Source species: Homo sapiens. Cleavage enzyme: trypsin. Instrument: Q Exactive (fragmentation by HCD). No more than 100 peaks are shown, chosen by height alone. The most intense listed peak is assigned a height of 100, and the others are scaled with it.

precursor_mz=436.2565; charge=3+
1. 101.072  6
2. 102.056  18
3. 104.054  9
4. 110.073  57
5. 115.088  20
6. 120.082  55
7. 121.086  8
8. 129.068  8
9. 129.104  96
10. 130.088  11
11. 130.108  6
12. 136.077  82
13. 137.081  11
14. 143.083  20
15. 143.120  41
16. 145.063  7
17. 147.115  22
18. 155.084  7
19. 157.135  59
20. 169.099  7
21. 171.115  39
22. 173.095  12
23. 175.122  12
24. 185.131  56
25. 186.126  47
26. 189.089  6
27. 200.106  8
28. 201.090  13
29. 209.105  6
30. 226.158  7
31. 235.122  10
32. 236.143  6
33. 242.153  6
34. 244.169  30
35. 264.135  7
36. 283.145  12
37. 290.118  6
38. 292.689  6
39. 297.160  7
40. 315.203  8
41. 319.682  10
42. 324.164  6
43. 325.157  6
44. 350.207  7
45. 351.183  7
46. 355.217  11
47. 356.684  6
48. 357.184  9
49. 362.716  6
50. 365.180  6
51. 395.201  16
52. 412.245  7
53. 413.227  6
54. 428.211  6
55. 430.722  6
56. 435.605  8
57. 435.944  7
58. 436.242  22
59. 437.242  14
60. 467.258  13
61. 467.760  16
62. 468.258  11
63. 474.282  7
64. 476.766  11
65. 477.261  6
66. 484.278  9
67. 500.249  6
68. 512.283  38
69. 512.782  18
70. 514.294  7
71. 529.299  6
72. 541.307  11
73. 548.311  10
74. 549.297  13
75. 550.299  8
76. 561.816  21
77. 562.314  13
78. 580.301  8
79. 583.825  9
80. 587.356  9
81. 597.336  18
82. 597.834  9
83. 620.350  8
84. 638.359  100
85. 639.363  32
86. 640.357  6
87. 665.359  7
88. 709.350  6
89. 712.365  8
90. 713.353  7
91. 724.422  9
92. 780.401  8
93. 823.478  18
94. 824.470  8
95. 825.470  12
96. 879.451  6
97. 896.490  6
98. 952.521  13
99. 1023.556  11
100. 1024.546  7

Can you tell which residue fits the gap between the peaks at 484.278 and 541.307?
Here the gap is 57.029, a match for glycine (G) with its residue mass of 57.021.

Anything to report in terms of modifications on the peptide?
No, nothing to report.

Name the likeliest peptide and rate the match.
LAVAEGKPPEAPK - 0.99

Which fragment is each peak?
immonium E 102.06 | y1-H2O 129.10 | y1-NH3 130.09 | y1-H2O+i 130.11 | y1 147.12 | a2 157.14 | b2 185.13 | y2-H2O 226.16 | internal-AVA 242.15 | y2 244.17 | y3 315.20 | y6(2+) 319.68 | internal-VAEG 357.18 | y8(2+) 412.25 | y9-H2O(2+) 467.76 | y9-H2O(2+)+i 468.26 | y9(2+) 476.77 | b5 484.28 | y10(2+) 512.28 | y10(2+)+i 512.78 | b6 541.31 | y11(2+) 561.82 | y11(2+)+i 562.31 | y12(2+) 597.34 | y12(2+)+i 597.83 | y6-H2O 620.35 | y6 638.36 | y6+i 639.36 | y8 823.48 | y9 952.52 | y10 1023.56

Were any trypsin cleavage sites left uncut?
Zero.

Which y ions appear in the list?
y1, y2, y3, y6, y8, y9, y10, y11 and y12.

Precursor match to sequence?
The expected m/z is 436.2504, making the error +14.1 ppm.

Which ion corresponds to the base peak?
The ion y6 accounts for m/z 638.359: the last 6 residues (PPEAPK), charge 1+.